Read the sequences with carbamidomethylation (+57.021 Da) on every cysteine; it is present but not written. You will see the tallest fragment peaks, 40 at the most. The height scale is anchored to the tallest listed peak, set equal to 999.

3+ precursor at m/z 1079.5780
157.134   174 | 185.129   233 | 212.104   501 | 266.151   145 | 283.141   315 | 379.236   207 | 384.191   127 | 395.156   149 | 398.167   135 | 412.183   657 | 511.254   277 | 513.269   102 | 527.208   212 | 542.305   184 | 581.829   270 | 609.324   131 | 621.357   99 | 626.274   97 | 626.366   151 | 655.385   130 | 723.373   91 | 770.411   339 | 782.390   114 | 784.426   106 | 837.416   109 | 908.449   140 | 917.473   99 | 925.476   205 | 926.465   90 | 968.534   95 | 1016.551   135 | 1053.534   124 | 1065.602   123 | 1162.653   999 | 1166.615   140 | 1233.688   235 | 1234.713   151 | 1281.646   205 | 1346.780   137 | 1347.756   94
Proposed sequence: AIVDNLNNAQLDPNAEVVIAPPALYLDFVK (high, 90%)
PTMs: none | Formula: C148H234N36O45 | Precursor error: -0.2 ppm | Bonds covered: 12 of 29 | Protein match: Triosephosphate isomerase (tpi-1, Q7S2Z9) | Species: Neurospora crassa | Measured neutral mass: 3235.712 Da
Peak assignments:
157.134   174 "a_2" | 185.129   233 "b_2" | 212.104   501 "PN internal" | 266.151   145 "APP internal" | 283.141   315 "PNA internal" | 379.236   207 "IAPP internal" | 384.191   127 "none" | 395.156   149 "none" | 398.167   135 "DPNA internal" | 412.183   657 "PNAE internal" | 511.254   277 "PNAEV internal" | 513.269   102 "b_5" | 527.208   212 "none" | 542.305   184 "none" | 581.829   270 "y_10^2" | 609.324   131 "b_6-NH3" | 621.357   99 "y_5" | 626.274   97 "none" | 626.366   151 "none" | 655.385   130 "PPALYL internal" | 723.373   91 "b_7-NH3" | 770.411   339 "none" | 782.390   114 "none" | 784.426   106 "y_6" | 837.416   109 "b_8-NH3" | 908.449   140 "b_9-NH3" | 917.473   99 "none" | 925.476   205 "b_9" | 926.465   90 "none" | 968.534   95 "none" | 1016.551   135 "none" | 1053.534   124 "b_10" | 1065.602   123 "y_9" | 1162.653   999 "y_10" | 1166.615   140 "b_11" | 1233.688   235 "y_11" | 1234.713   151 "none" | 1281.646   205 "b_12" | 1346.780   137 "y_12" | 1347.756   94 "none"

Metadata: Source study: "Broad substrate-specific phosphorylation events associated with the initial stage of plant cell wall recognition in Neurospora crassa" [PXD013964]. Biological source: Neurospora crassa. Sample details: strain: FGSC 2489; genotype: wild type; medium: Vogel's salts, pre-grown on 2% sucrose; treatment: D-xylose; dose: 2 mM; time: 2 minute. The proteins had been digested by trypsin. MS used: Q Exactive.